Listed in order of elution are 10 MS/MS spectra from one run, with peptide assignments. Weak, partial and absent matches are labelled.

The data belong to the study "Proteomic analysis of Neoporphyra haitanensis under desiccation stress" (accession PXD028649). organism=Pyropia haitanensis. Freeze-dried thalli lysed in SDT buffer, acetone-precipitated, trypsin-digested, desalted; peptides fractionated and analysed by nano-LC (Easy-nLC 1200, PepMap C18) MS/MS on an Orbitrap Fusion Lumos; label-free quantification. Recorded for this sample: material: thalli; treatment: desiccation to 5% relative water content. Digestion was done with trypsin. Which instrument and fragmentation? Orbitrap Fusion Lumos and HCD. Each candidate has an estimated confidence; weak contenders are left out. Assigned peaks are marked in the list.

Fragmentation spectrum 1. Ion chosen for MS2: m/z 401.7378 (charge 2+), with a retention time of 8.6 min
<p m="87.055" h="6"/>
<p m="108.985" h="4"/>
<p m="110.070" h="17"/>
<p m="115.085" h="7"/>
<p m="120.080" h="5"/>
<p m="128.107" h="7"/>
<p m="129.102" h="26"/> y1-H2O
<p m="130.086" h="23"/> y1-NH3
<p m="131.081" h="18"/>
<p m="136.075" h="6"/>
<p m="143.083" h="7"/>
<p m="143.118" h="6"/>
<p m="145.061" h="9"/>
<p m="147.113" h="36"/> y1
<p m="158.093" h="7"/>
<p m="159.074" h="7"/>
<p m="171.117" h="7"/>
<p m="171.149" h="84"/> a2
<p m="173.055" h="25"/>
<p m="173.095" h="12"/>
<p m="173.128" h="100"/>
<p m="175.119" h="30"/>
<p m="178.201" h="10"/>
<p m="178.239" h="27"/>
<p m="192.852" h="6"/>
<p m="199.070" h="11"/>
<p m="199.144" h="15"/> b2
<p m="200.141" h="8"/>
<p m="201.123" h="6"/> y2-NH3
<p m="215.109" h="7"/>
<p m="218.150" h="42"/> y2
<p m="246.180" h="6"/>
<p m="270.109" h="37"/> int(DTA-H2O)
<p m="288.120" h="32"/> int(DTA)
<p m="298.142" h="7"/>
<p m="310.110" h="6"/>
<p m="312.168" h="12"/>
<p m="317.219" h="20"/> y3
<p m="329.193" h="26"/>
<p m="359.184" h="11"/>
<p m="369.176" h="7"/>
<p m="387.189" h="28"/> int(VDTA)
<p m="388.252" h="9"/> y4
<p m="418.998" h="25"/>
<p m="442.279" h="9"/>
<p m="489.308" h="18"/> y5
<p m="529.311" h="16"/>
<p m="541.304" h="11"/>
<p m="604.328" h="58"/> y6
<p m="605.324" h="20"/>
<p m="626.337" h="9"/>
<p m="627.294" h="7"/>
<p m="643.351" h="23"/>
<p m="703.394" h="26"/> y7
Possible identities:
1) VVDTAVAK, 99%

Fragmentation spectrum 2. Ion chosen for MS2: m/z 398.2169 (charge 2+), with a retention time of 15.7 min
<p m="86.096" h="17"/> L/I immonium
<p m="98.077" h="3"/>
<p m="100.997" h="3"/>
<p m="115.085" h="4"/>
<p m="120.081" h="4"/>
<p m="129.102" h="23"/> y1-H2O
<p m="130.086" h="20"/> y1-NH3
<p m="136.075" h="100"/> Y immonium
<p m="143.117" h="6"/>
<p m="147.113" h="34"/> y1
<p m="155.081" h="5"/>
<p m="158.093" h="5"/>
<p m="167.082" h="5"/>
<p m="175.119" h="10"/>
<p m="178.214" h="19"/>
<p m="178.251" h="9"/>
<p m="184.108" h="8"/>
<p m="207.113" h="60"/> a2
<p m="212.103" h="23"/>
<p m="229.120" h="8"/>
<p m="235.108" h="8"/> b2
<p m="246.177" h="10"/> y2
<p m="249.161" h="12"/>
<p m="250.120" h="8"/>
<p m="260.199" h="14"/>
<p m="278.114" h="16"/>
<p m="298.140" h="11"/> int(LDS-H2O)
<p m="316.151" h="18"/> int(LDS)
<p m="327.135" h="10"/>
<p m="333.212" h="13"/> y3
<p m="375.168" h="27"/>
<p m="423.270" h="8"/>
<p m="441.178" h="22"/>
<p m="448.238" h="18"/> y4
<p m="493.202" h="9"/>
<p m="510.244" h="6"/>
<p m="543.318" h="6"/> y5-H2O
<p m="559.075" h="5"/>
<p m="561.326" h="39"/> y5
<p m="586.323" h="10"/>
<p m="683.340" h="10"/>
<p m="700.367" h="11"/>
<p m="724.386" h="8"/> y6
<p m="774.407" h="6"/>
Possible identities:
1) AYLDSVK, 95%

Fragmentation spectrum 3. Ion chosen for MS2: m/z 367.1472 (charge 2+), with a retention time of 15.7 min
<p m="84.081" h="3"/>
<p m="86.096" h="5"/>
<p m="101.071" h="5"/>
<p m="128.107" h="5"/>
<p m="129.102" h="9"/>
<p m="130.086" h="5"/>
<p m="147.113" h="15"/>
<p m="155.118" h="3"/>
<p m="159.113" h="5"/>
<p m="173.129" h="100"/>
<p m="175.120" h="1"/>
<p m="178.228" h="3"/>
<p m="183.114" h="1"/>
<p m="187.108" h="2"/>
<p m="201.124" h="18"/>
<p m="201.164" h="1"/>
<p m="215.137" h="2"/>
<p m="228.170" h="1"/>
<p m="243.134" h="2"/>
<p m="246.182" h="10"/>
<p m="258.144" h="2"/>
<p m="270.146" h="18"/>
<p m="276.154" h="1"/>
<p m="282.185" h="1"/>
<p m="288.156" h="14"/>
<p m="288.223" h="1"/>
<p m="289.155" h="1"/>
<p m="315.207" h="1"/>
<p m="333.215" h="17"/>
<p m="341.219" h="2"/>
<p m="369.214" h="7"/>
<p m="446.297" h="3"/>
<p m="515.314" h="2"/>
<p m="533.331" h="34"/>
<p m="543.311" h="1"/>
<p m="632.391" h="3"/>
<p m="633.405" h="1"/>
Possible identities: none found

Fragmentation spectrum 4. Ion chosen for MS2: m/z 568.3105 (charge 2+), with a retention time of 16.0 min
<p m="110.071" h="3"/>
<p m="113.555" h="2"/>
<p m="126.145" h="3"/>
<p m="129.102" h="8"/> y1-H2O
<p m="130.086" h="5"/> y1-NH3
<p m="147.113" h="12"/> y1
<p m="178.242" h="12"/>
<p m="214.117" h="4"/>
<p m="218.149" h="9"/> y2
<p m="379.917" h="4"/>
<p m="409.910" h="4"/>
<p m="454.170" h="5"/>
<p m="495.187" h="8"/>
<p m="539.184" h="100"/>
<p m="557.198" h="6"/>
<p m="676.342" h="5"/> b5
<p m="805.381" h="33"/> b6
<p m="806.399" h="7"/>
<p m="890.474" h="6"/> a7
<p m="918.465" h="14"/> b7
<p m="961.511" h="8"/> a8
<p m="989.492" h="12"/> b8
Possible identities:
1) YRNELELAK, 85%

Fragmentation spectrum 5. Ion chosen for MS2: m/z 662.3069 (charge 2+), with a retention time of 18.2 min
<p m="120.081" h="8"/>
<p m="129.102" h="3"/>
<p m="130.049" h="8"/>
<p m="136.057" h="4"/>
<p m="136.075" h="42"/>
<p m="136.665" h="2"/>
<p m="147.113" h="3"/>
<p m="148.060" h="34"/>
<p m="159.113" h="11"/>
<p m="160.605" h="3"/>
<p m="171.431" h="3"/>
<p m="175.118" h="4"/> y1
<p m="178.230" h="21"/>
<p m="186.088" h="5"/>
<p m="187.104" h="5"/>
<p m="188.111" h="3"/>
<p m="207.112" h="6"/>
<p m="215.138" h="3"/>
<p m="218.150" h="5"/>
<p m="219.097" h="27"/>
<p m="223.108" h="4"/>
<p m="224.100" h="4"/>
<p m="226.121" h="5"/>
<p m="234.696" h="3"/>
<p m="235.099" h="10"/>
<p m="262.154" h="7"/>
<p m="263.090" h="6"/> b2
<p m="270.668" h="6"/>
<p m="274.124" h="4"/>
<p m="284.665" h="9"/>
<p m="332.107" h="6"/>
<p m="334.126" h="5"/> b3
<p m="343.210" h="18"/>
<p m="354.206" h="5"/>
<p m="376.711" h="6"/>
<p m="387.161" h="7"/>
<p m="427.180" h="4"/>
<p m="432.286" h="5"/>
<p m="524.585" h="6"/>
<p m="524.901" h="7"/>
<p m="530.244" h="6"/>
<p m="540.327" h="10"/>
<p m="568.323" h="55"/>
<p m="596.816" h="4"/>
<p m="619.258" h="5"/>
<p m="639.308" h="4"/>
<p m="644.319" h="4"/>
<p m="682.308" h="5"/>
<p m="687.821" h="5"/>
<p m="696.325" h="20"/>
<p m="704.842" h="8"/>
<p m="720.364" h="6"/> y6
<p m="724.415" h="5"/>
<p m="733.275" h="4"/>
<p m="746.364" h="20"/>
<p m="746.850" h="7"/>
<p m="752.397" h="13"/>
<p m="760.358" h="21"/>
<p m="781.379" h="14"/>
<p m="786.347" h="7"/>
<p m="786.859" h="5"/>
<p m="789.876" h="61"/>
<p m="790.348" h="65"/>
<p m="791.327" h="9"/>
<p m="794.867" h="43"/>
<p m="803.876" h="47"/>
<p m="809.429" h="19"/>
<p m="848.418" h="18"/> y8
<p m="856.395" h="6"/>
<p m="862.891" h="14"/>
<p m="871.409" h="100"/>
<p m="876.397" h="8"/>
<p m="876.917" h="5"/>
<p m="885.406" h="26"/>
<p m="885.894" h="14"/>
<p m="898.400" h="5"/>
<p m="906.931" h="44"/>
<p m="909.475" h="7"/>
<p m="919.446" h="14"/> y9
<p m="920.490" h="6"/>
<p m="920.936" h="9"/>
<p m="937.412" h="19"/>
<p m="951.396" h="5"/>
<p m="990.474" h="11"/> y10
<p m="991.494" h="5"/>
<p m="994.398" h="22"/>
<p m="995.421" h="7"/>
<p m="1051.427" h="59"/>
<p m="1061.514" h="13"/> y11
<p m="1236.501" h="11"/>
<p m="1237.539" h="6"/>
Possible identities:
1) MMAAAGASTDEIR, 60%

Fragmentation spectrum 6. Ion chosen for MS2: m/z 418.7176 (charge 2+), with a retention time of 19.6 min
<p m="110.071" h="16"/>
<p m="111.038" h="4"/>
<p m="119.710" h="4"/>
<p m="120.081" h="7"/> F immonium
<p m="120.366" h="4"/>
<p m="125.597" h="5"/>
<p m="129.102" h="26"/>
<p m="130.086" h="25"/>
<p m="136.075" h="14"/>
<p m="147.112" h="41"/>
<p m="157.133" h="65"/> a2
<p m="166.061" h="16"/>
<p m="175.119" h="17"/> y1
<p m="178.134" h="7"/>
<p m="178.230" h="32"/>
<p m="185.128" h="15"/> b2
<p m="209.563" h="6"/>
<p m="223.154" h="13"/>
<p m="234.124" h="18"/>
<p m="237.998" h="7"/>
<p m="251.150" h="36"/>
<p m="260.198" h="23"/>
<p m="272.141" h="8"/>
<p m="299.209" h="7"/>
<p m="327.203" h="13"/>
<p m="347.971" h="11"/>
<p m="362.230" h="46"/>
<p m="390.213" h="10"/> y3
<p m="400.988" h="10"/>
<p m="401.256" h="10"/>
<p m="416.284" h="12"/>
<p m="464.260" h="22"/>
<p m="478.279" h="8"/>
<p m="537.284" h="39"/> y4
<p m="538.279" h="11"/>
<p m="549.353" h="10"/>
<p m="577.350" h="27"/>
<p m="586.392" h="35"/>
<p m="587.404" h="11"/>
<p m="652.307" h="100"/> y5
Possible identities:
1) ALDFTNR, 55%

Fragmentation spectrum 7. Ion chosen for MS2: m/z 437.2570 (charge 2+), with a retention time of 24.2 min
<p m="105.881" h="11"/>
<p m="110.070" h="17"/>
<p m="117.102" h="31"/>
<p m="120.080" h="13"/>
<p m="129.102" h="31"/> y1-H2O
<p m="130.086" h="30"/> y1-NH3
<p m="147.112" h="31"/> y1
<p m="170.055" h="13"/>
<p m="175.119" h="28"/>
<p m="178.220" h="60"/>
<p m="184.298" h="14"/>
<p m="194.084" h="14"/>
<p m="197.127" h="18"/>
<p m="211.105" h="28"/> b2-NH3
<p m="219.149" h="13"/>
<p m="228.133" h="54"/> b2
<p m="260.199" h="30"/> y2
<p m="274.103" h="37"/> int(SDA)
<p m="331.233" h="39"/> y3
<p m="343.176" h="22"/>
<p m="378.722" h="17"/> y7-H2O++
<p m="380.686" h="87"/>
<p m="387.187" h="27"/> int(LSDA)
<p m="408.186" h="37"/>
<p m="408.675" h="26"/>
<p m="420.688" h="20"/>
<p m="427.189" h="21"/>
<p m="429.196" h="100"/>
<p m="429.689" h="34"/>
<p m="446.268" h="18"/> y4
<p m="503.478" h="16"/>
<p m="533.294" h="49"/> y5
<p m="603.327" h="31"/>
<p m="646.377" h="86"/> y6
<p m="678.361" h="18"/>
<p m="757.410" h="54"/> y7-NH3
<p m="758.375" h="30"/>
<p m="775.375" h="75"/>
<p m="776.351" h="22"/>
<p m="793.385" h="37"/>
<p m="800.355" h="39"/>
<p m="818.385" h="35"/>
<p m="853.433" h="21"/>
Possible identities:
1) VQLSDALK, 98%

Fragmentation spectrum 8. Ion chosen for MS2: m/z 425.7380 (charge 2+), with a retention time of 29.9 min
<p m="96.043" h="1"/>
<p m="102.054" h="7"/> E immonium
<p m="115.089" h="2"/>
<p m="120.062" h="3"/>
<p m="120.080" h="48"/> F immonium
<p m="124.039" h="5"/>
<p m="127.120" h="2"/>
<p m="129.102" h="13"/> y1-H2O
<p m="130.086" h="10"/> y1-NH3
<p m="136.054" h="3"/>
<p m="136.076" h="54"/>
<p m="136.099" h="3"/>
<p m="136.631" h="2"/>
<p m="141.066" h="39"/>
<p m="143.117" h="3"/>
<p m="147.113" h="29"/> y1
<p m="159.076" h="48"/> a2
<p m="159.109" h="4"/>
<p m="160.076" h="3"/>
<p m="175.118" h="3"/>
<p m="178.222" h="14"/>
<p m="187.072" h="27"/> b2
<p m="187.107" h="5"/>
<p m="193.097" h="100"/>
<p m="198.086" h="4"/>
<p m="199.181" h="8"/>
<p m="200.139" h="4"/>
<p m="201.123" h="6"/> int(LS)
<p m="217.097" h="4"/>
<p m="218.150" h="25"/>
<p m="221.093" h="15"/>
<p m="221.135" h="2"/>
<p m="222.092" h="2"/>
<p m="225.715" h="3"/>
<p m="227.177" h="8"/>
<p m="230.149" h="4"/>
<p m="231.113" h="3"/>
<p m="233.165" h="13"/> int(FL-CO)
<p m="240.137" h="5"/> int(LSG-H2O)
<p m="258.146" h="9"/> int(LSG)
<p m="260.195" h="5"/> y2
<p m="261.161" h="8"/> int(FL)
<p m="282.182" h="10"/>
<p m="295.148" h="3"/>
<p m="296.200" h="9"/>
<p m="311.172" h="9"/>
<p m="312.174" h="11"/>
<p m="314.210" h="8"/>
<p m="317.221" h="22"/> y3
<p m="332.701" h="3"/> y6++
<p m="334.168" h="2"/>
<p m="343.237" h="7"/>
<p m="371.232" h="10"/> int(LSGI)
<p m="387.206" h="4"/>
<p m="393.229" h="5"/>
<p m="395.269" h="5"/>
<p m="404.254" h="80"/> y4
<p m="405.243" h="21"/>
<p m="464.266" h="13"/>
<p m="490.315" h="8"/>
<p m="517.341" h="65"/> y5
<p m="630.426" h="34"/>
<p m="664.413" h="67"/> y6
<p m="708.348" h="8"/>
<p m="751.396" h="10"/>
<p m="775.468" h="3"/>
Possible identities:
1) GEFLSGIK, 95%

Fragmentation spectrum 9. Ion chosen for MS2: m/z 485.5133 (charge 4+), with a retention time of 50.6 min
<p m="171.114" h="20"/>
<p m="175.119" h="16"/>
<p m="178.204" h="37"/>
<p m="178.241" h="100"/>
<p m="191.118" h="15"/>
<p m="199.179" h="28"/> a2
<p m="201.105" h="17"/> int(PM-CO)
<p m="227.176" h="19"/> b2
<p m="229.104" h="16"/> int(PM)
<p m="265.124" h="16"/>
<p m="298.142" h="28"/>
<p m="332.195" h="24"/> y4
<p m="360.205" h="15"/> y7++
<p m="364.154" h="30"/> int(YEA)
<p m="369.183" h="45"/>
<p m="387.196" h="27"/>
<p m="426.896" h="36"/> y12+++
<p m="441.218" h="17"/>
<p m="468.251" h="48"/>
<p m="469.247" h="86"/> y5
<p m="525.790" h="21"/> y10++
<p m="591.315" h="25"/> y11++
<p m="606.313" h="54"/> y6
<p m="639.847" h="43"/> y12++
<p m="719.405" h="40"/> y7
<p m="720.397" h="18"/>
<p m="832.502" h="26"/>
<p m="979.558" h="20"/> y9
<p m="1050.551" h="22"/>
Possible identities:
1) LLYEAAPMAFLIHHAGGK, 99%

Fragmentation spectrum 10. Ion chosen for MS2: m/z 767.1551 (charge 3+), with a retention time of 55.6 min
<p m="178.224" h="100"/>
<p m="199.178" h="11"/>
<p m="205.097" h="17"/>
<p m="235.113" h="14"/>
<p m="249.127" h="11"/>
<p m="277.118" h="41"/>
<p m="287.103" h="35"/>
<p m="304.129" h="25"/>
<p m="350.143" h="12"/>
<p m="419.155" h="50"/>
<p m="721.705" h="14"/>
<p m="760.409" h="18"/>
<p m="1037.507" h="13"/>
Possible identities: no confident match